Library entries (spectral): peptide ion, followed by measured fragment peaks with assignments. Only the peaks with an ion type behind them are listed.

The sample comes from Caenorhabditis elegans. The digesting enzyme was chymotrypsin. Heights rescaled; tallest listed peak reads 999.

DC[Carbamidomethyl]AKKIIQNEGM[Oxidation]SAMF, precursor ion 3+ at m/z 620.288
159.0768	74	internal-SA
166.0865	999	y1
200.1394	157	internal-AK
242.1504	85	internal-IQ
243.1093	84	internal-QN
248.0709	72	a2
276.0653	282	b2
297.1277	225	y2
301.1144	106	internal-NEG
347.1030	219	b3
448.1497	72	internal-NEGM[Oxidation]
536.2884	82	b9(2+)
600.8077	118	b10(2+)
603.2937	127	b5
688.3846	77	a6
716.3774	212	b6
746.3521	85	b13(2+)
829.4613	121	b7
940.4868	65	b8-NH3
957.5198	134	b8
1200.6095	108	b10
1257.6282	411	b11
1404.6622	76	b12
1473.6884	271	b13-H2O
How sure: 99%

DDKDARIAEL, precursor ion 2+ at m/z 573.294
132.1020	149	y1
173.0923	45	internal-AE-CO
185.1287	48	internal-IA
201.0873	76	internal-AE
203.0664	81	a2
231.0615	44	b2
243.1343	281	y2-H2O
341.1468	38	b3-H2O
351.1655	105	b6(2+)
359.1574	50	b3
449.7544	65	y8-NH3(2+)
456.1742	38	b4-H2O
474.1837	57	b4
506.7767	47	y9-H2O(2+)
601.3693	72	y5
672.4062	532	y6
701.3237	59	b6
787.4326	999	y7
857.4484	35	a8
885.4451	181	b8
915.5283	300	y8
1014.4874	221	b9
1030.5544	115	y9
How sure: 99%

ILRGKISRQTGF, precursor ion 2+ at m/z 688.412
120.0810	75	Imm-F
159.0768	78	internal-TG
166.0866	169	y1
186.1240	71	internal-GK
199.1810	500	a2
223.1082	150	y2
227.1761	163	b2
230.1141	61	internal-QT
324.1561	56	y3
355.2824	61	a3
366.2513	62	b3-NH3
383.2774	335	b3
434.2048	59	y4-H2O
440.2994	95	b4
568.3959	112	b5
591.2905	58	y5-NH3
605.8752	152	b11(2+)
608.3171	60	y5
653.4848	114	a6
663.4684	72	b6-H2O
679.4090	338	parent-H2O(2+)
681.4791	140	b6
695.3485	307	y6
808.4324	338	y7
907.5878	215	b8-NH3
924.6126	492	b8
936.5281	137	y8
975.5404	62	y9-H2O
993.5496	999	y9
1035.6450	157	b9-NH3
1052.6708	103	b9
1132.6257	678	y10-NH3
1136.6998	115	b10-NH3
1149.6550	172	y10
1193.7173	125	b11-NH3
1245.7091	362	y11-NH3
1262.7391	94	y11
How sure: 99%

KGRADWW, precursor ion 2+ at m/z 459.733
159.0920	784	Imm-W
187.0870	32	y1-H2O
205.0976	290	y1
214.1304	16	internal-GR
325.1988	46	b3-NH3
342.2256	56	b3
343.1735	17	internal-RAD
385.2674	29	a4
391.1775	38	y2
396.2359	38	b4-NH3
400.1946	235	internal-GRAD
413.2628	58	b4
500.2955	17	a5
510.2792	49	b5-H2O
511.2632	999	b5-NH3
528.2897	994	b5
686.3743	470	a6
697.3429	182	b6-NH3
714.3698	253	b6
790.3640	318	y6
How sure: 99%